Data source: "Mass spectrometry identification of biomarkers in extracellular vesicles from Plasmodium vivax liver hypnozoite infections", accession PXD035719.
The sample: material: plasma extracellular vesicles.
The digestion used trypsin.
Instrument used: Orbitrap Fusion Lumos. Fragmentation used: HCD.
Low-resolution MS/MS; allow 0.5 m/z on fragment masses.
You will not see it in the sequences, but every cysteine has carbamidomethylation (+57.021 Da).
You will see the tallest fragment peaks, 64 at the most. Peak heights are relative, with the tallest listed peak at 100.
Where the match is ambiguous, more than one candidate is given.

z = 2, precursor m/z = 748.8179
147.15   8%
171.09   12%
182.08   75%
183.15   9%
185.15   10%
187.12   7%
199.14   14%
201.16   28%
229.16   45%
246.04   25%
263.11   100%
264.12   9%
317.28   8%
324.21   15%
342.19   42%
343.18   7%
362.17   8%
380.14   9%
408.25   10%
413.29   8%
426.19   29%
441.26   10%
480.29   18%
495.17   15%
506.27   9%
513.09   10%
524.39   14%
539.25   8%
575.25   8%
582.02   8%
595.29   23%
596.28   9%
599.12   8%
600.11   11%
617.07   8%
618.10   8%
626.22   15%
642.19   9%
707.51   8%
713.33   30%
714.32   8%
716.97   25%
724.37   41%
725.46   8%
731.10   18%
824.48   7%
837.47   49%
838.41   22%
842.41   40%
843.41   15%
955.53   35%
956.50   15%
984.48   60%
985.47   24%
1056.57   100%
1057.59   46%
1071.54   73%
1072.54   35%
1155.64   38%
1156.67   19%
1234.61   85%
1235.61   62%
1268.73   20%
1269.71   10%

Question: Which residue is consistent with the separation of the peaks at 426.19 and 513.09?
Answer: A gap of 86.90 fits serine (S), residue mass 87.03.

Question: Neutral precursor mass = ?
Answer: Applying (m/z − 1.00728) × 2 yields 1495.621 Da.

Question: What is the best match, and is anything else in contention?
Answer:
* DM(ox)YSFLEDM(diox)GLK (90%)

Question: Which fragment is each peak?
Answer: y1 (147.15), b2-NH3 (246.04), b2 (263.11), y3 (317.28), b3-H2O (408.25), b3 (426.19), y4 (480.29), b4-H2O (495.17), b4 (513.09), y5 (595.29), y5 13C (596.28), y10++ (618.10), b5-H2O (642.19), y6 (724.37), y6 13C (725.46), y7 (837.47), y7 13C (838.41), y8 (984.48), y8 13C (985.47), y9 (1071.54), y9 13C (1072.54), y10 (1234.61), y10 13C (1235.61)

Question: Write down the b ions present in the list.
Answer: b2, b3 and b4.

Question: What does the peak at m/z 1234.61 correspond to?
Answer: The ion observed at m/z 1234.61 is y10. It represents the last 10 residues (YSFLEDMGLK), charge 1+.

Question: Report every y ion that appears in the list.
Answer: y1, y3, y4, y5, y6, y7, y8, y9 and y10.

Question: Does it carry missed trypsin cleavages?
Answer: No site was missed.